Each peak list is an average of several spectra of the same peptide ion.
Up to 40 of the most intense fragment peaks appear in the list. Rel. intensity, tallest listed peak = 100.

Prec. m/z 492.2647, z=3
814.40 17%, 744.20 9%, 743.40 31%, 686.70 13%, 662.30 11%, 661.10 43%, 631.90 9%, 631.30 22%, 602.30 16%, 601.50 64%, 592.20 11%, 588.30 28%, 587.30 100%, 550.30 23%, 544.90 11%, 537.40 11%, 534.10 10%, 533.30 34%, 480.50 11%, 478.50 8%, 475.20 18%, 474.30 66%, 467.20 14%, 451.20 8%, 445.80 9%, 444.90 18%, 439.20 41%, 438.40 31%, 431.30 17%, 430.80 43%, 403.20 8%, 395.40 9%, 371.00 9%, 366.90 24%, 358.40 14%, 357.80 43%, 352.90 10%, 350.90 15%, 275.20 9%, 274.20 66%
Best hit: RSC(+57.02)EKAGVLAEVR
Chance of being right: 99%
Molecular formula: C60H107N21O20S; Calculated monoisotopic mass: 1473.7722 Da; Protein match: Small ribosomal subunit protein bS21 (rpsU, P68679); Protein positions: 21-33
Fragment assignments:
- y2, 274.20
- y3, 403.20
- y4, 474.30
- y5, 587.30
- y7, 743.40
- y8, 814.40
- b4, 533.30
- b5, 661.10
- b6++, 366.90
- b7++, 395.40
- b8++, 444.90
- b11++, 601.50
- b6-H2O++ or y10+++, 357.80
- y4 M+1, 475.20
- y5 M+1, 588.30

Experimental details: The sample was taken from Escherichia coli. Fragmentation used: CID. Expect fragment mass errors of up to 0.5 m/z.